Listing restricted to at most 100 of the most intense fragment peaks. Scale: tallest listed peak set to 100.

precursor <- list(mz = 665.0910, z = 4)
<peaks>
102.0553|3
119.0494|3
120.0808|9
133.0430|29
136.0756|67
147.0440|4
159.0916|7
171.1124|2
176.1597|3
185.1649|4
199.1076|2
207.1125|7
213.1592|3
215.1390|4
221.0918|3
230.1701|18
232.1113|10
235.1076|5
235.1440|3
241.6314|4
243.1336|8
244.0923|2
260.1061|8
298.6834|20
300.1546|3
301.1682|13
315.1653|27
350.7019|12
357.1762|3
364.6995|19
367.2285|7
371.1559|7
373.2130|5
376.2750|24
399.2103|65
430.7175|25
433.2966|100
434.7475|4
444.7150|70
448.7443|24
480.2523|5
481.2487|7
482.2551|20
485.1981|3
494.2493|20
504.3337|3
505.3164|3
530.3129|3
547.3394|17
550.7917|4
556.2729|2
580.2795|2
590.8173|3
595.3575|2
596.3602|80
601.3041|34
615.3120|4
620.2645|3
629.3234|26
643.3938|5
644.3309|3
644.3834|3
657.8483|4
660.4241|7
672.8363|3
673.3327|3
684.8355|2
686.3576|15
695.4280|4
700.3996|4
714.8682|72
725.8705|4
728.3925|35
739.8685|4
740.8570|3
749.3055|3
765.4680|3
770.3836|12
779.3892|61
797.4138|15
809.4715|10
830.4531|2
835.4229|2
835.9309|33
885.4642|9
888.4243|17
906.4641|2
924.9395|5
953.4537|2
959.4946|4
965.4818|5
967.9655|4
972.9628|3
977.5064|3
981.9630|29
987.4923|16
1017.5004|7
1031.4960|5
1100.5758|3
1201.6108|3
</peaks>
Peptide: [TMT6plex]-HDFVC[Carbamidomethyl]VIEGGLPTGDGGVYGK[TMT6plex] + a sodium ion in place of a proton (+21.982 Da) (site open)
ID confidence: 90%
Also possible: nothing close
From protein: cytochrome-c3 hydrogenase (DQK91_07030, A0A6P1ZIM3) | Observed mass: 2656.335 Da
Interpreted peaks:
- y2, 433.2966
- y3, 596.3602
- y13 2+, 714.8682
- b5 2+, 444.7150
- immonium Y, 136.0756
- y14 2+, 779.3892
- b4, 728.3925
- y10 2+, 601.3041
- y15 2+, 835.9309
- immonium C(cam), 133.0430
- b17 2+, 981.9630
- b3 2+, 315.1653
- b3, 629.3234
- y1, 376.2750
- b6 2+, 494.2493
- b2, 482.2551
- y3 2+, 298.6834
- b4 2+, 364.6995
- cleaved tag, 230.1701
- b5, 888.4243
- b6, 987.4923
- y12 2+, 686.3576
- y14-H2O 2+, 770.3836
- y6, 809.4715
- VC[Carbamidomethyl]-CO internal, 232.1113
- immonium F, 120.0808
- y16 2+, 885.4642
- IE internal, 243.1336
- VC[Carbamidomethyl] internal, 260.1061
- b1, 367.2285
- b18 2+, 1031.4960
- b15 2+, 924.9395
- y17 2+, 965.4818
- VI-CO internal, 185.1649
- b7 2+, 550.7917
- y4, 695.4280
- a4, 700.3996
- b2 2+, 241.6314
- y11 2+, 657.8483
- IE-CO internal, 215.1390
- a6, 959.4946
- b8 2+, 615.3120
- immonium E, 102.0553
- b7, 1100.5758
- IEG internal, 300.1546
- VI internal, 213.1592
- b17-H2O 2+, 972.9628
- y10, 1201.6108
- YG internal, 221.0918
- IEGG internal, 357.1762
- EGG internal, 244.0923
- b16 2+, 953.4537
- PT internal, 199.1076
- GL internal, 171.1124

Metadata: Organism(s): Oceanidesulfovibrio marinus. Experimental condition: run type: fraction series; strain: CS1; material: cells. Proteins were digested with trypsin. MS instrument: Q Exactive Plus | fragmentation: HCD.